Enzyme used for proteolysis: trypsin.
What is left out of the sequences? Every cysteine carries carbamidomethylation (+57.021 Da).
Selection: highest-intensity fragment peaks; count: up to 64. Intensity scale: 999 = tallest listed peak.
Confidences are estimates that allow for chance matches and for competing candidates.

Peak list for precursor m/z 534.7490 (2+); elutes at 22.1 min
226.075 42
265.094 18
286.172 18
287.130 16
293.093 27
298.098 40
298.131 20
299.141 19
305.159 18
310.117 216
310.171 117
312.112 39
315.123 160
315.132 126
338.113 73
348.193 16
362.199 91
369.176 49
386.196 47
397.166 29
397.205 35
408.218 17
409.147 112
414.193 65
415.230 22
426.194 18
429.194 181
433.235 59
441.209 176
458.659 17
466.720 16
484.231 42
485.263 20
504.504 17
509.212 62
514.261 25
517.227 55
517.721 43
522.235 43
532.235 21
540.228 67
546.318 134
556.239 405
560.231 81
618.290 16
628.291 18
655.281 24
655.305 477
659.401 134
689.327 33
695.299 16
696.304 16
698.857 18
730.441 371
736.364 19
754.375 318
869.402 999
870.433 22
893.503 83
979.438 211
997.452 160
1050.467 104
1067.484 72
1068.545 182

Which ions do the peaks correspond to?
310.17  y2
441.21  y3
556.24  y4
655.31  y5
754.38  y6
869.40  y7
997.45  y8
315.13  b3
414.19  b4
628.29  b6
736.36  y6-H2O
369.18  y6-NH3^2+
426.19  y7-H2O^2+
979.44  y8-H2O
298.10  b3-NH3
397.17  b4-NH3
287.13  a3
429.19  int. DVVD

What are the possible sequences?
AQDVVDMYK - 99%

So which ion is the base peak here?
Ion: y7. m/z: 869.402. Corresponds to the last 7 residues (DVVDMYK), charge 1+.

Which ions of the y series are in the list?
y2, y3, y4, y5, y6, y7 and y8.